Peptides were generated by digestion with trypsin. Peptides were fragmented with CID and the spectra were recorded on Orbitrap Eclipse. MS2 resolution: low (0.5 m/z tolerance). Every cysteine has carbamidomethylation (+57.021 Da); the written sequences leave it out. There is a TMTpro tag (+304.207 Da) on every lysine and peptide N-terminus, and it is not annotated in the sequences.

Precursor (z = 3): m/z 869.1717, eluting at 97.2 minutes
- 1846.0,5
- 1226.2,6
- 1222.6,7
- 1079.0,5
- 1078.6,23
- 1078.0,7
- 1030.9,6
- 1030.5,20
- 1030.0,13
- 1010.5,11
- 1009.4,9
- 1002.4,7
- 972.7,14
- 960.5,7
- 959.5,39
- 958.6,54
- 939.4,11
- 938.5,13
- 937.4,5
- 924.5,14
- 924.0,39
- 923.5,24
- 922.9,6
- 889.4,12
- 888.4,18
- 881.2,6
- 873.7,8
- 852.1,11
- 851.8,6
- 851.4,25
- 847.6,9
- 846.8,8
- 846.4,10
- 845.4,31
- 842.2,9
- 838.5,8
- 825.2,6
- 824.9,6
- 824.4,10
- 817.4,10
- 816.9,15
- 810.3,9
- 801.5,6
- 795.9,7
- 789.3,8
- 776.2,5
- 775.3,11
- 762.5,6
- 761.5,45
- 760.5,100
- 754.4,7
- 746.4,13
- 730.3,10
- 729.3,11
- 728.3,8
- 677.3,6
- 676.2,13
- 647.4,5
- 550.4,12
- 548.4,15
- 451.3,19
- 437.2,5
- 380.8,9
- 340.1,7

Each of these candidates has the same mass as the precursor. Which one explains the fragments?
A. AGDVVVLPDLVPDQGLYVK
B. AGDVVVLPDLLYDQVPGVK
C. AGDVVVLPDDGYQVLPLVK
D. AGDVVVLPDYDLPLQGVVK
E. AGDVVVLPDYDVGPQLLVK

Answer C: AGDVVVLPDDGYQVLPLVK. Matched b and y fragment ions: 11 for A, 11 for B, 17 for C, 11 for D and 11 for E.

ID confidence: 99%
Fragment annotation: y4 (760.5), b7 (958.6), y4 isotope (761.5), b15^2 (924.0), b7 isotope (959.5), b6 (845.4), y1 (451.3), b3 (548.4), y6 (972.7), b5 (746.4), y16^2 (1030.0), y2 (550.4), b6 isotope (846.4), b13^2 (817.4), y12^2 (824.4), y4^2 (380.8), y5 (873.7), y13^2 (881.2), b15 (1846.0), b4 (647.4)